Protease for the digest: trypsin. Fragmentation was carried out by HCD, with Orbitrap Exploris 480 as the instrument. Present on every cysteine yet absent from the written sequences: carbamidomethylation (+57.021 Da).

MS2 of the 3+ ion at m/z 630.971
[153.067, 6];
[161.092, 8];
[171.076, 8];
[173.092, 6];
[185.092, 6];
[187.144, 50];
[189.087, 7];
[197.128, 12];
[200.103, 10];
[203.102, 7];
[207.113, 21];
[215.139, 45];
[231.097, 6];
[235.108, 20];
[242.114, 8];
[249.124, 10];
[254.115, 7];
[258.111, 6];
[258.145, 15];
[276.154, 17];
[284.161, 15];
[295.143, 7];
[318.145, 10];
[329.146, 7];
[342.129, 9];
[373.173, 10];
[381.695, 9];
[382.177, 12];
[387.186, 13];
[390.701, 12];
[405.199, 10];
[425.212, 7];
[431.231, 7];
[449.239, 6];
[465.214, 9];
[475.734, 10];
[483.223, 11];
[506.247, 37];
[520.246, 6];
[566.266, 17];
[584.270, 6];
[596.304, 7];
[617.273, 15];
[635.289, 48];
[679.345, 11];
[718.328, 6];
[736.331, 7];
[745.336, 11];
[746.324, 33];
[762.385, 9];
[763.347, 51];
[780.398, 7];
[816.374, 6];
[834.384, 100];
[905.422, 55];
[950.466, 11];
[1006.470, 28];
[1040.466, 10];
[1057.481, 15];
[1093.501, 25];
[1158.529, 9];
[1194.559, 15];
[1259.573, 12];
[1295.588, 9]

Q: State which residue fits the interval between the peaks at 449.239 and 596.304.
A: Here the gap is 147.065, a match for phenylalanine (F) with its residue mass of 147.068.

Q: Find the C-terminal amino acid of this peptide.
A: K (lysine).

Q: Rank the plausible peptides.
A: ITSFFTTSTAAQETEEK 0.99

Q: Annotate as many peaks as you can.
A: 161.092 [internal TS-28], 171.076 [internal TS-18], 173.092 [internal TA], 187.144 [a2], 189.087 [internal TS], 197.128 [b2-18], 200.103 [internal AQ], 203.102 [y3^2], 207.113 [internal SF-28], 215.139 [b2], 231.097 [internal ET], 235.108 [internal SF], 249.124 [internal FT], 258.145 [y2-18], 276.154 [y2], 284.161 [b3-18], 295.143 [internal FF], 318.145 [y5^2], 329.146 [internal AQE], 373.173 [y6-18^2], 382.177 [y6^2], 387.186 [y3-18], 405.199 [y3], 431.231 [b4-18], 449.239 [b4], 483.223 [internal TSFF], 506.247 [y4], 596.304 [b5], 617.273 [y5-18], 635.289 [y5], 679.345 [b6-18], 745.336 [y6-18], 746.324 [y6-17], 763.347 [y6], 780.398 [b7-18], 816.374 [y7-18], 834.384 [y7], 905.422 [y8], 1006.470 [y9], 1093.501 [y10], 1194.559 [y11], 1295.588 [y12]

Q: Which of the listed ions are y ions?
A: y2, y3, y4, y5, y6, y7, y8, y9, y10, y11 and y12.

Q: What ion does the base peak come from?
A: At m/z 834.384: y7, corresponding to the last 7 residues (AQETEEK), charge 1+.

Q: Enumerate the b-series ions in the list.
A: b2, b4 and b5.

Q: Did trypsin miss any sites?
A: There are none.